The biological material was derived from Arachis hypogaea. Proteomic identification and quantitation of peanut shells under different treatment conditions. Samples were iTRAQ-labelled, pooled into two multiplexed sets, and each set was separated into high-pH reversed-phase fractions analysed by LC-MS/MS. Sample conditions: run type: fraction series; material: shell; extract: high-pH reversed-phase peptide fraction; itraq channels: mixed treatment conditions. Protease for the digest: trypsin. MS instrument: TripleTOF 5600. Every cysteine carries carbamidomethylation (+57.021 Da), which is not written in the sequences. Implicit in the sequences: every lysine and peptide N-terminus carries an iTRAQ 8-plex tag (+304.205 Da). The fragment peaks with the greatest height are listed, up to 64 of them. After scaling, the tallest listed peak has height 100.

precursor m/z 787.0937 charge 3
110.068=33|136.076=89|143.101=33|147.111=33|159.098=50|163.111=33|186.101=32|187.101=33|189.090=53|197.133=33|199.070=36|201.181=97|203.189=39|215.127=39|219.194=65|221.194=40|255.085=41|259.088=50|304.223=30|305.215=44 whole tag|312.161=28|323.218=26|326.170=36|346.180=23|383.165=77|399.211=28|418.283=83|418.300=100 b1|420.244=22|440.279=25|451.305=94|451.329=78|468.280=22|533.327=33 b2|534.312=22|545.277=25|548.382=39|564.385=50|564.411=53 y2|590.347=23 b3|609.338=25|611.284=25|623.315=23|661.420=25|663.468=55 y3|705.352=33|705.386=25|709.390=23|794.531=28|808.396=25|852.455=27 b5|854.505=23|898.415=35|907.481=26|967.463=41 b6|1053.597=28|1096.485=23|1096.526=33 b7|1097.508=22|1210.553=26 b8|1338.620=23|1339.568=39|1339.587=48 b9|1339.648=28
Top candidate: LN(deam)GDFDENEILMVLK, probability 0.99
PTMs: deamidation on N2
Chemical formula: C91[13C]14H171N23[15N]2O33S
Calculated mass: 2358.2602 Da
Error: -0.4 ppm
Share of listed intensity explained: 19%
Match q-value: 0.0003
Measured neutral mass: 2358.259 Da